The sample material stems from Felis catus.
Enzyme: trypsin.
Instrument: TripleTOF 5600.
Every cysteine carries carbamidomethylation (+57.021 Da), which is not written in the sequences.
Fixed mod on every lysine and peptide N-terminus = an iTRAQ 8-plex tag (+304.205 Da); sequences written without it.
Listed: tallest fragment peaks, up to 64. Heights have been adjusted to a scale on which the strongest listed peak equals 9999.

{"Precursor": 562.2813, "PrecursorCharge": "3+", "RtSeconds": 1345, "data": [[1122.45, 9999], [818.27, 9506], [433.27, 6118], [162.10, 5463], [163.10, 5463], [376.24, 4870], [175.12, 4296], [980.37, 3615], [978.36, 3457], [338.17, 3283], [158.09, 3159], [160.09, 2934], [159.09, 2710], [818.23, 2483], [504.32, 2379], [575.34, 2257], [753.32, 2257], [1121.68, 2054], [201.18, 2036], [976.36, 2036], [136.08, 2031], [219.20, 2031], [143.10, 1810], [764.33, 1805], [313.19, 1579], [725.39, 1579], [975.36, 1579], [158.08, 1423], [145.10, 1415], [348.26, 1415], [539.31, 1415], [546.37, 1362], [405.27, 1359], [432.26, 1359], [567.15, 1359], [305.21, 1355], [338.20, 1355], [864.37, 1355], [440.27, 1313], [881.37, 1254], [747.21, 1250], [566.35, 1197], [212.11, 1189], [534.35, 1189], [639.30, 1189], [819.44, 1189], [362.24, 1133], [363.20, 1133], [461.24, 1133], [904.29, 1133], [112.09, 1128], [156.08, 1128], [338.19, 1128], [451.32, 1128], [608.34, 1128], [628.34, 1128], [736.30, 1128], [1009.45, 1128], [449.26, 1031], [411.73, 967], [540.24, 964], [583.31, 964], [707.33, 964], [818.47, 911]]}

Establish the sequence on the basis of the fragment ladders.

With a charge of 3+, the precursor at m/z 562.2813 amounts to 1683.822 Da as a neutral molecule.

y ladder from the C-terminus, baseline water + proton = 19.018:
y1 175.12: +156.10 = R
y 753.32: +578.20 = a stretch of undetermined residues
y 1009.45: +256.13 = maybe Q + Q
Subtract the last y ion from the whole peptide (MH+): 675.38 = a stretch of undetermined residues

The b series is read from the N-terminus and starts from a proton (1.007):
b1 433.27: +432.26 = Q with the terminal +304.21
b3 575.34: +142.07 = maybe A + A

The complement of y 1009.45 lies 101.05 from b 575.34: T

What the steps support is Q[142.07]T[256.13][578.20]R; they leave the rest open.

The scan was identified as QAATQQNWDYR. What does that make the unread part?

- AA: calculated 142.074, observed 142.07
- QQ: calculated 256.117, observed 256.13
- NWDY: calculated 578.213, observed 578.20
Calculated mass 1683.827 Da; observed 1683.822 Da.

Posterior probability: 99%
Ions assigned: b1 = 433.27, y1 = 175.12, y1-17 = 158.09, immonium W = 159.09, b3 = 575.34, y5 = 753.32, immonium Y = 136.08, y6-17 = 864.37, immonium R-17 = 112.09, y5-17 = 736.30, y7 = 1009.45